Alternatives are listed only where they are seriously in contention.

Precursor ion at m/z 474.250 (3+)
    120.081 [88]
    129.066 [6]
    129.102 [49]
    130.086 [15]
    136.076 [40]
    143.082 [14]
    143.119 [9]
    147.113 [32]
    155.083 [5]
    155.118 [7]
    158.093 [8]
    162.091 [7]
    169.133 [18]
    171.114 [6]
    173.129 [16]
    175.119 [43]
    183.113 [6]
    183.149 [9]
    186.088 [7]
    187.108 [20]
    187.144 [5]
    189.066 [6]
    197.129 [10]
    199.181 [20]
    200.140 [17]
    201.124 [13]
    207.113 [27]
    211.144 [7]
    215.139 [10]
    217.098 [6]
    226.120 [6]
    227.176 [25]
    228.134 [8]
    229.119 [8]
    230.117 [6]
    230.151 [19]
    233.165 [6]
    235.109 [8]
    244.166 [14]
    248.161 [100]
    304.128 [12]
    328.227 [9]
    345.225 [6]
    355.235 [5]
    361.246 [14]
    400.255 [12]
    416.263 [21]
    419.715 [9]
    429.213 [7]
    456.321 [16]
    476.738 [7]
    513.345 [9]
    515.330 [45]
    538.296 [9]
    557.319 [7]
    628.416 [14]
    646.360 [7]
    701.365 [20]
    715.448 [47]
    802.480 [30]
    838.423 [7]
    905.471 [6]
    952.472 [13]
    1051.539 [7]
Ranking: {"AANIVNHYYSLR": "high"}
Modified residues: none
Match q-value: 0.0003
Precursor neutral mass: 1419.728 Da
Order taken from the database: N3-I4, Y9-L11
Assigned peaks: {"136.076": "immonium Y", "143.082": "b2", "158.093": "y1-NH3", "175.119": "y1", "419.715": "y6^2", "476.738": "y7^2", "538.296": "y4", "701.365": "y5", "838.423": "y6", "952.472": "y7", "1051.539": "y8"}

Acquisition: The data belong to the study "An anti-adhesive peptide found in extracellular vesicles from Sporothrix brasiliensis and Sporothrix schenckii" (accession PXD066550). The biological source of the sample is Sporothrix sp. The proteins had been digested by trypsin. Fragment spectra were generated by HCD and measured on Orbitrap Exploris 480.